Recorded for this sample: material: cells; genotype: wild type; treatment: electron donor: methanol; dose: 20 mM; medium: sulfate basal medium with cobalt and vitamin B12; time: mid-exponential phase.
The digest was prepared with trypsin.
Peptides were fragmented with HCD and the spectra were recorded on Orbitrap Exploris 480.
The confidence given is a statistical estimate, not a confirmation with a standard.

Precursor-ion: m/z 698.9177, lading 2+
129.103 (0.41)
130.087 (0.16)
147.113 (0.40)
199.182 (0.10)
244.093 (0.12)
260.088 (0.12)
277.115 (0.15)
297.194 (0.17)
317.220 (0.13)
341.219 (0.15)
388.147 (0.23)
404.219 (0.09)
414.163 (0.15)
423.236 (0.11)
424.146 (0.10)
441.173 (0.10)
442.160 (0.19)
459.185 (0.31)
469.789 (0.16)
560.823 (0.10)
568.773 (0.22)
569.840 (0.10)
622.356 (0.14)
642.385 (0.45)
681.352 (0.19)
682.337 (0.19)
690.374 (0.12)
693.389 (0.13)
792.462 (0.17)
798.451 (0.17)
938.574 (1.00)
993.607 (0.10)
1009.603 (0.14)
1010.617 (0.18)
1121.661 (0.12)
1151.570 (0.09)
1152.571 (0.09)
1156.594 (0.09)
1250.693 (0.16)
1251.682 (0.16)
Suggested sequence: LILTRPAVEAGEK (0.90)
PTMs: none
Precursor error: +8.8 ppm
Explained intensity: 21%
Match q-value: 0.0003
Measured neutral mass: 1395.821 Da
Order not shown by the fragments: L1-E9, A10-G11
Ions assigned: 129.103 (y(1)-H2O); 130.087 (y(1)-NH3); 147.113 (y(1)); 199.182 (a(2)); 404.219 (y(4)); 993.607 (b(9)); 1121.661 (b(11)); 1250.693 (b(12))